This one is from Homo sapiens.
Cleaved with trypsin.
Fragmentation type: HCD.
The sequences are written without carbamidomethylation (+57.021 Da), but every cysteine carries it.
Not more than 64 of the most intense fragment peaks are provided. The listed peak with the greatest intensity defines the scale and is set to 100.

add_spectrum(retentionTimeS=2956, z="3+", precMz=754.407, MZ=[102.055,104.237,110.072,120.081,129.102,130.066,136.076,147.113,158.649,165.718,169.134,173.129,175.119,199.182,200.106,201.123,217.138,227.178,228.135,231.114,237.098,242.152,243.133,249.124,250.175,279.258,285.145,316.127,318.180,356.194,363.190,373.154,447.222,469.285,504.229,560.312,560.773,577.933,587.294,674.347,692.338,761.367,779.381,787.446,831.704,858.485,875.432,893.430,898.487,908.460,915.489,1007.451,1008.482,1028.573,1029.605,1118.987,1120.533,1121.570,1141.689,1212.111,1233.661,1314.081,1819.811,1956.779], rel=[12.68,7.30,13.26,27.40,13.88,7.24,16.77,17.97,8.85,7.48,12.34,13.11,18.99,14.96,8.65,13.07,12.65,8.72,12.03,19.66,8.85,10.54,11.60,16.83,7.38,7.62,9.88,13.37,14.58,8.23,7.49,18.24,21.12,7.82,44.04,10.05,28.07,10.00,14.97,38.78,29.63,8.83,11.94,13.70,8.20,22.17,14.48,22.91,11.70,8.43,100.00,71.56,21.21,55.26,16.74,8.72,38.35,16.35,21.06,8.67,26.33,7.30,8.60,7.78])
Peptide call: [Acetyl]-GHLDNISNNLLIGAINIENGK, probability 0.90
Elemental formula: C97H161N29O33
Calculated mass: 2260.1812 Da
Intensity explained: 60%
Cleavages seen: 14 of 20
Neutral mass: 2260.199 Da
Residues whose order the peaks leave open: G1-H2, L3-I6, N19-G20
What each peak is:
mz,ion
147.11,y1 +K
318.18,y3 +NG
447.22,y4 +E
560.31,y5 +I
674.35,y6 +N
787.45,y7 +I
858.49,y8 +A
915.49,y9 +G
1028.57,y10 +I
237.10,b2 +[Acetyl]-GH
692.34,b6
779.38,b7 +S
1007.45,b9 +NN
504.23,b9²⁺
1120.53,b10 +L
560.77,b10²⁺
129.10,y1-H2O
761.37,b7-H2O
173.13,int IS-CO
199.18,int LL-CO
201.12,int IS
227.18,int LL
228.14,int NI
242.15,int IGA
243.13,int IE
316.13,int SNN
356.19,int GAIN
102.06,imm(E)
110.07,imm(H)